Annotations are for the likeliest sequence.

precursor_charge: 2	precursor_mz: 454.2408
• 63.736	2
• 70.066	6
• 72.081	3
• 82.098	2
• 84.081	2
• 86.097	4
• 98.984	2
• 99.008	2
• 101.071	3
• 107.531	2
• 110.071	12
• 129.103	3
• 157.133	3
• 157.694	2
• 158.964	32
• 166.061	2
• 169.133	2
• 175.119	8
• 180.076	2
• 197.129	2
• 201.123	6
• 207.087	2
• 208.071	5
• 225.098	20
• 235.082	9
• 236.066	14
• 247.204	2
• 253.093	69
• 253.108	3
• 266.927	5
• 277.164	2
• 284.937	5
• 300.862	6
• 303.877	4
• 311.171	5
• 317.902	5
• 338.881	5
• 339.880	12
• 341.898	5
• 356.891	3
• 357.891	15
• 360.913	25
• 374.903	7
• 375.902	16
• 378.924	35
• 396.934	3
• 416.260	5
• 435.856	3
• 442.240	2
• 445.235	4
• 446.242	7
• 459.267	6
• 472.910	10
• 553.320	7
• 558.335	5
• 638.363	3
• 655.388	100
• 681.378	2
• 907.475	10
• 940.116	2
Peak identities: 175.12 [y1] | 459.27 [y4] | 558.34 [y5] | 655.39 [y6] | 253.09 [b2] | 442.24 [y4-NH3] | 638.36 [y6-NH3] | 235.08 [b2-H2O] | 225.10 [a2] | 445.24 [parent-H2O(2+)] | 907.48 [parent] | 169.13 [int(PV-CO)] | 197.13 [int(PV)] | 311.17 [int(PVN)] | 70.07 [imm P] | 72.08 [imm V] | 110.07 [imm H]
ID: DHPVNVAR, probability 0.99
PTMs: none
Precursor mass error: -0.1 ppm
Matched intensity: 49%
Bond coverage: 4 of 7
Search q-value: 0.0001
From protein: 2,3-bisphosphoglycerate-independent phosphoglycerate mutase (apgM, A0A060HI05)
Residues: 231-238
Observed mass: 906.467 Da

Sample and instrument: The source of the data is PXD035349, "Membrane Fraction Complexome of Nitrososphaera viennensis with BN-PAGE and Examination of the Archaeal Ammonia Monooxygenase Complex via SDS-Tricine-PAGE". The analysed material came from Nitrososphaera viennensis EN76. Conditions of this sample: strain: EN76; material: membrane fraction; medium: freshwater medium with ammonium chloride and pyruvate; setting: continuous bioreactor culture; extract: n-dodecyl-beta-D-maltoside solubilised membrane proteins, gel bands. Enzyme: trypsin. Instrument: Q Exactive HF. These are deconvoluted peaks, so an ion of higher charge, the precursor included, can appear at its 1+ m/z.